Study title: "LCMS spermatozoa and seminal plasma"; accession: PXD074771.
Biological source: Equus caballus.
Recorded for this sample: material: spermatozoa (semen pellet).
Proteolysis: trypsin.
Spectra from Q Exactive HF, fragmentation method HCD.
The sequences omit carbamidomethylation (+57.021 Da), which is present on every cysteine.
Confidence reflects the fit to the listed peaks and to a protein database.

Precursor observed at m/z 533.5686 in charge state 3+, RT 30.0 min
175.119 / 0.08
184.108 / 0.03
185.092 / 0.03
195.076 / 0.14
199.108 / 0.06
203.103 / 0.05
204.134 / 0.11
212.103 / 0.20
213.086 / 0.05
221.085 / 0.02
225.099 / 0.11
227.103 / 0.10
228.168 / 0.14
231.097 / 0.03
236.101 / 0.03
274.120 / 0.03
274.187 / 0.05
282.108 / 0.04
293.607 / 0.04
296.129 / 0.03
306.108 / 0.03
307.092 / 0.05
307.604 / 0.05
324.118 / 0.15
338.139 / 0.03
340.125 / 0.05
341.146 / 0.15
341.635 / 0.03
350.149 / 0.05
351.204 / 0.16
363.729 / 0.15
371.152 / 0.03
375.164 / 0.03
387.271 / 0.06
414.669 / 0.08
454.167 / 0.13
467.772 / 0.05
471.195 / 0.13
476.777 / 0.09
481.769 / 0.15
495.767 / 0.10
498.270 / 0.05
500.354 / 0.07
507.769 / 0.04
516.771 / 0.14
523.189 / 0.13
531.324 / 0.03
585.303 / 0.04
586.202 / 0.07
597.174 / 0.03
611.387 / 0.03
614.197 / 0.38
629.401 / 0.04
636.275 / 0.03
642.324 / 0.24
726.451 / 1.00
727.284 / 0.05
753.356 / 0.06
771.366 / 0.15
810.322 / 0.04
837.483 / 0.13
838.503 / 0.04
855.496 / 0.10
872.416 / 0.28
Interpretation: SHDNCITEGSFFGK (near certain, 99%)
Monoisotopic mass: 1597.6831 Da; Explained intensity: 33%; Cleavages seen: 11 of 13; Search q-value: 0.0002; Organism: Equus caballus; Order taken from the database: S1-H2, G13-K14
Peak assignments: 204.134 = y2; 351.204 = y3; 498.270 = y4; 585.303 = y5; 642.324 = y6; 771.366 = y7; 872.416 = y8; 225.099 = b2; 340.125 = b3; 454.167 = b4; 614.197 = b5; 307.604 = b5^2+; 727.284 = b6; 414.669 = b7^2+; 753.356 = y7-18; 597.174 = b5-17; 810.322 = b7-18; 586.202 = a5
Apparently also in the isolation window: NPEPELLVR (2+, m/z 533.80): 175.119 = y1; 212.103 = b2; 274.187 = y2; 341.146 = b3; 387.271 = y3; 500.354 = y4; 629.401 = y5; 726.451 = y6; 855.496 = y7